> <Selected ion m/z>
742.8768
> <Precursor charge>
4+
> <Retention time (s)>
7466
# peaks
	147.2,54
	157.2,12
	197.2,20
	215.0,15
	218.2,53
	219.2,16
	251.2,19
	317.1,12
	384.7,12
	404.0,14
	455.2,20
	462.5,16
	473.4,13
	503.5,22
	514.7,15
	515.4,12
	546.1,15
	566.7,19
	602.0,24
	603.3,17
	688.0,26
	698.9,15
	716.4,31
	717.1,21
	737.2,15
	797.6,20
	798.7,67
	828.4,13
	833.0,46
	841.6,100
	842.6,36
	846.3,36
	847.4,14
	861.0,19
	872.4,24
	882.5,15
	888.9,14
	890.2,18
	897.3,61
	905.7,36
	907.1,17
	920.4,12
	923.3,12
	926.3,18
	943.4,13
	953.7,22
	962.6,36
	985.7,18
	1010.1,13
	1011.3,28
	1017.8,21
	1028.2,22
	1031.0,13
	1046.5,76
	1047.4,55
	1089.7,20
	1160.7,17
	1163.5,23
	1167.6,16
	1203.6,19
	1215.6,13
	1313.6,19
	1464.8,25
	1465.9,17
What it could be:
1. SPLQSWFAELQSYTQLNFRPIEDAK [99%]
PTMs: none; Molecular formula: C136H202N34O41; Precursor mass error: +0.5 ppm; Backbone bonds with an ion: 12 of 24; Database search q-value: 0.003; Protein: EGF domain-specific O-linked N-acetylglucosamine transferase (EOGT, Q5NDL2); Position in protein: 202-226; Protein's organism: Homo sapiens; Precursor neutral mass: 2967.478 Da
Ions assigned:
147.2  y(1)
218.2  y(2)
462.5  y(4)
828.4  y(7)
1089.7  y(9)
602.0  y(10)^2
716.4  y(12)^2
841.6  y(14)^2
905.7  y(15)^2
846.3  b(7)
1046.5  b(9)
688.0  b(12)^2
1017.8  y(17)-18^2
157.2  a(2)
847.4  b(7) M+1
1047.4  b(9) M+1

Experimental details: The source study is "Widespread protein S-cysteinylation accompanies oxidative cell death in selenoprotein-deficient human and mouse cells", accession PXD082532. The study covers Homo sapiens and Mus musculus. Conditions of this sample: extract: in-gel tryptic digest. Digestion: trypsin. Instrument: Orbitrap Fusion Lumos; fragmentation: HCD. The fragment scans are low resolution (about ±0.5 m/z).